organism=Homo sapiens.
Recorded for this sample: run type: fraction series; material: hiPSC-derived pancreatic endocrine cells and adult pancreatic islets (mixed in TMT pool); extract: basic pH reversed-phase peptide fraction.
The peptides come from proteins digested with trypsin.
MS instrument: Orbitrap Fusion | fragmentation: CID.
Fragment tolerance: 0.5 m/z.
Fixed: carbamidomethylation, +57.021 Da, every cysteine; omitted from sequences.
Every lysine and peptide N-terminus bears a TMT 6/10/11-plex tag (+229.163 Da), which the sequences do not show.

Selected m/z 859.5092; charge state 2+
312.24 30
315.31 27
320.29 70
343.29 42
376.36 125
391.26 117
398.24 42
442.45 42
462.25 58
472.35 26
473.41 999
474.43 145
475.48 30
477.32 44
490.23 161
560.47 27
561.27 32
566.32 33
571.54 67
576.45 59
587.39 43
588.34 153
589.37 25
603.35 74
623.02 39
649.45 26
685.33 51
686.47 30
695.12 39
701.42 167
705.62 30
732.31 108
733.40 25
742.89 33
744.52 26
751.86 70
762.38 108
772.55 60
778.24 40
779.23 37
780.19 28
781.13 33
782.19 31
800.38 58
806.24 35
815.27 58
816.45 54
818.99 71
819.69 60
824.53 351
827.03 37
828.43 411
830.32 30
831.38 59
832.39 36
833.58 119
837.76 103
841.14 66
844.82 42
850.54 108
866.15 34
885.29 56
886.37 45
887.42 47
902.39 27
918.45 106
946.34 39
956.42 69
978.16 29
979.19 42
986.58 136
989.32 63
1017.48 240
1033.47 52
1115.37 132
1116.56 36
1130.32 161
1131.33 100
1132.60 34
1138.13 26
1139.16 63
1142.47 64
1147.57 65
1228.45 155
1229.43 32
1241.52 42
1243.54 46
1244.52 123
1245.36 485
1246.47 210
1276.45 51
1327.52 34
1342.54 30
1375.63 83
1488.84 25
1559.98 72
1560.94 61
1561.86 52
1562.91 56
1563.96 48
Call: IVENSLAGEVTK
Confidence: 0.99
Formula: C70[13C]8H134N16[15N]2O24
Calculated mass: 1717.0027 Da
Precursor error: +0.6 ppm
Bonds covered: 11 of 11
Taxon: Homo sapiens
Stretches of unproven order: none
Assigned peaks:
  315.31 a1
  343.29 b1
  376.36 y1
  442.45 b2
  473.41 y7^2
  477.32 y2
  571.54 b3
  576.45 y3
  685.33 b4
  686.47 b4 iso1
  705.62 y4
  762.38 y5
  772.55 b5
  833.58 y6
  850.54 parent-H2O^2
  956.42 b7
  1033.47 y8
  1147.57 y9
  1375.63 y11